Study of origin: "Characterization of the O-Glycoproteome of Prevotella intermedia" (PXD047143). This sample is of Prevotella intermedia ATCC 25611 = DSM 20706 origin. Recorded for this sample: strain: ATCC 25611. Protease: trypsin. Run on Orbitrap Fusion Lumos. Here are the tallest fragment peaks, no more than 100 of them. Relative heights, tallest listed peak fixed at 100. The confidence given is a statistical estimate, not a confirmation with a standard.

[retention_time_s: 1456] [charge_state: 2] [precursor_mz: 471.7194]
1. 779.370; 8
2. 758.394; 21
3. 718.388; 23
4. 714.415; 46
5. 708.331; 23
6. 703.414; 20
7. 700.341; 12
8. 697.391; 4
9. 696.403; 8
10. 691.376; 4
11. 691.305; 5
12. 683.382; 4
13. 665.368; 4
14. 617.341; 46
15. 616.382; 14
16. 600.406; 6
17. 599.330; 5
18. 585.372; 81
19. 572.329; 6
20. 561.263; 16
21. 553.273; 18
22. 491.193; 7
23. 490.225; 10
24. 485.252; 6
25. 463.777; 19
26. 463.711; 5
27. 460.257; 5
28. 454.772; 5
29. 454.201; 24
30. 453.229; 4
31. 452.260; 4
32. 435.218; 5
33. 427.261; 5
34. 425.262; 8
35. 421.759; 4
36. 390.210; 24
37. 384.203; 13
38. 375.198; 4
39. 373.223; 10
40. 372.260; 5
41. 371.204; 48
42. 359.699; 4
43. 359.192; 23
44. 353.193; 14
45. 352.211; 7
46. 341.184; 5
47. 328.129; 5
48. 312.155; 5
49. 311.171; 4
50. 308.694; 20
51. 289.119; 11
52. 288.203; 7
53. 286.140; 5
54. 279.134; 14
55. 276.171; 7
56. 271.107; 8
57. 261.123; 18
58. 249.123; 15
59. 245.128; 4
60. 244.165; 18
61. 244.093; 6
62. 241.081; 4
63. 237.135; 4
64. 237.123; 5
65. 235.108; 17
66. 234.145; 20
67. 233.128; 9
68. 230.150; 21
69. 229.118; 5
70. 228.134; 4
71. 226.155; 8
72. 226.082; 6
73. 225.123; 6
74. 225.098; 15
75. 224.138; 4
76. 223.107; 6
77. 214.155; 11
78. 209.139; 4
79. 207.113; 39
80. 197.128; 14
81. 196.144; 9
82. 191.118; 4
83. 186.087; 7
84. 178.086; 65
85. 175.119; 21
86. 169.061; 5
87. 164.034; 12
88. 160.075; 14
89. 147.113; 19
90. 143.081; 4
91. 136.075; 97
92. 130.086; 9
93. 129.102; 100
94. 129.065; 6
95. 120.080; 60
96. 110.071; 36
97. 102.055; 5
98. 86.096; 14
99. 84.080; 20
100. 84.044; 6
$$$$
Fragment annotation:
129.102 → y1-18
136.075 → imm(Y)
120.080 → imm(F)
207.113 → a2
708.331 → y6
84.080 → imm(K-17)
147.113 → y1
235.108 → b2
561.263 → y5
490.225 → y4
130.086 → y1-17
779.370 → y7
691.305 → y6-17
375.198 → y3
Best match: YAFADNNK
Conf.: 99%
Molecular formula: C42H59N11O14; Precursor mass error: -0.1 ppm; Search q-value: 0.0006; Observed mass: 941.424 Da